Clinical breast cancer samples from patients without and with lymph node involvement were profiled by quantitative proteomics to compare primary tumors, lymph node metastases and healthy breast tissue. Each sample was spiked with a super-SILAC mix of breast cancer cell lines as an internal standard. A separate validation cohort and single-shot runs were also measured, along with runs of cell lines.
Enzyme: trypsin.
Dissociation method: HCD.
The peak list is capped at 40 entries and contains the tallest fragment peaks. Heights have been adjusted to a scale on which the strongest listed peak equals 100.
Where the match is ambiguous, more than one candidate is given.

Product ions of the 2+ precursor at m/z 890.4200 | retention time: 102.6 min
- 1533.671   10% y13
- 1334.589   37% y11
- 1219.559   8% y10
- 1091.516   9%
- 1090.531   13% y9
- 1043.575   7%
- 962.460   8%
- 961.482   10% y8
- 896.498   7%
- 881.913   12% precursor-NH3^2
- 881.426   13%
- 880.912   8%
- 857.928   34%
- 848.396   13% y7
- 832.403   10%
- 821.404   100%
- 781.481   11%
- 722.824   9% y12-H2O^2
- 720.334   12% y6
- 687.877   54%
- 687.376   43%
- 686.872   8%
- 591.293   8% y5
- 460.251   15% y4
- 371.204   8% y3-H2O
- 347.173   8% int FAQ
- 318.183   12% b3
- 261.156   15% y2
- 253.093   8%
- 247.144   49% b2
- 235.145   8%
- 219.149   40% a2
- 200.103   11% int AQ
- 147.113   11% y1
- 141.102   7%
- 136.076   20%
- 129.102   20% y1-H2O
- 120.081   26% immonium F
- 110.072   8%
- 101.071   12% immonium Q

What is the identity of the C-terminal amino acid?
K (lysine).

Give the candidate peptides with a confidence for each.
VFAQN(deam)EEIQEMAQNK, 98%

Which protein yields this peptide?
Anterior gradient protein 3 (AGR3, Q8TD06), residues 80 to 94.

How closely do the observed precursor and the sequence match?
Error in ppm: +6.1 (calculated m/z 890.4145).

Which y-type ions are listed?
y1, y2, y4, y5, y6, y7, y8, y9, y10, y11 and y13.